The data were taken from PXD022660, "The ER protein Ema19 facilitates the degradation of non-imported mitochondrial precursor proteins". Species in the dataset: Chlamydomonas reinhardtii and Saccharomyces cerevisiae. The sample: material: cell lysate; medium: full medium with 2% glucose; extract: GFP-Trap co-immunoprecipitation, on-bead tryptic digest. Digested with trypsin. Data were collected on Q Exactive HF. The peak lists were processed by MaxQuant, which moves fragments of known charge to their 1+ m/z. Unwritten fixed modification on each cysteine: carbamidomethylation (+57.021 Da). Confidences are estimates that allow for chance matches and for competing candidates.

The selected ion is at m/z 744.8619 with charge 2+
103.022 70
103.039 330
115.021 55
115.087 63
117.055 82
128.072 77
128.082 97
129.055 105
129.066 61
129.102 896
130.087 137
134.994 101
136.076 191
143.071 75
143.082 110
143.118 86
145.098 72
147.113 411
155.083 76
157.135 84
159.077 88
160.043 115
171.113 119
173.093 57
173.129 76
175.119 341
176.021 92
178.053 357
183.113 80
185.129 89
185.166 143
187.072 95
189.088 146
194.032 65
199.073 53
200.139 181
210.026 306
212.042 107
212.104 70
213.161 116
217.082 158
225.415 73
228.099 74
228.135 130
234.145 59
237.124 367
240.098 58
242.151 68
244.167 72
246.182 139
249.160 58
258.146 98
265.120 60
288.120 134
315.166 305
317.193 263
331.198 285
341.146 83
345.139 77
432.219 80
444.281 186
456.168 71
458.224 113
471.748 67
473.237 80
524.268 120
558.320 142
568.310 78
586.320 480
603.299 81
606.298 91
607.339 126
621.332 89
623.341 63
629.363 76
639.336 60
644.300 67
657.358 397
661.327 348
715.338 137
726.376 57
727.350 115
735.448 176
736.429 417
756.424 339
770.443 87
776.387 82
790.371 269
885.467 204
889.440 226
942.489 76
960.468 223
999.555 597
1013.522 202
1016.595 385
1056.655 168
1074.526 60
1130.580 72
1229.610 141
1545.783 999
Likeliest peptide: KEEAAAEGAEGAEVK (fairly confident)
Modifications: none; Molecular formula: C61H101N17O26; Error: -0.8 ppm; Share of listed intensity explained: 12%; Backbone bonds with an ion: 5 of 14; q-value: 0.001; Species: Chlamydomonas reinhardtii; Stretches of unproven order: K1-E2, E3-A4, A6-E13
Identified fragments: 129.10 -> y(1)-H2O, 130.09 -> y(1)-NH3, 147.11 -> y(1), 246.18 -> y(2), 258.15 -> b(2), 458.22 -> b(4), 960.47 -> y(10)